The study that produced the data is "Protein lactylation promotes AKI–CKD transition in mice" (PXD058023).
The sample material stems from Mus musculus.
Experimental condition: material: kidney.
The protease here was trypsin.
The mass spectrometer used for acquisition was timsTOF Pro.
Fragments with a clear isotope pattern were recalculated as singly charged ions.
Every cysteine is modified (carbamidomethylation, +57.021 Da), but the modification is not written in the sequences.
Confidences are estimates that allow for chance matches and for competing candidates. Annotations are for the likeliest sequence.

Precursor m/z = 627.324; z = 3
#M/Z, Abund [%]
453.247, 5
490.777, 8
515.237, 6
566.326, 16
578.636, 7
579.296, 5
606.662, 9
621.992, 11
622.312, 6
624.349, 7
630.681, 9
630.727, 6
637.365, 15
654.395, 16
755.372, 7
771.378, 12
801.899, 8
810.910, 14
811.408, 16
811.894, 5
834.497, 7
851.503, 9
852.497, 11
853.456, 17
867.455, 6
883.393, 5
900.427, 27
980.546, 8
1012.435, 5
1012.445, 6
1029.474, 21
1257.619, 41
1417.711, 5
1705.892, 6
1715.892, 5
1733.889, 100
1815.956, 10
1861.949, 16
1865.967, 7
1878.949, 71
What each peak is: b4 = 453.247, b8(2+) = 490.777, y8(2+) = 515.237, b5 = 566.326, y9(2+) = 622.312, y5 = 624.349, b6 = 637.365, y6 = 771.378, b13-H2O(2+) = 801.899, b13(2+) = 810.910, b13(2+) M+1 = 811.408, b7 = 851.503, b14(2+) = 867.455, y7-NH3 = 883.393, y7 = 900.427, b8 = 980.546, y8-NH3 = 1012.445, y8 = 1029.474, a14 = 1705.892, b14-H2O = 1715.892, b14 = 1733.889
Possible sequences:
#1 TTHLIAK(+86.04)EEM(+15.99)IHNLQ, probability 0.90
Modifications: hydroxyisobutyrylation on K7 and oxidation on M10; Elemental formula: C81H134N22O27S; Calculated monoisotopic mass: 1878.9509 Da; Share of listed intensity explained: 54%; Bonds covered: 9 of 14; Observed mass: 1878.950 Da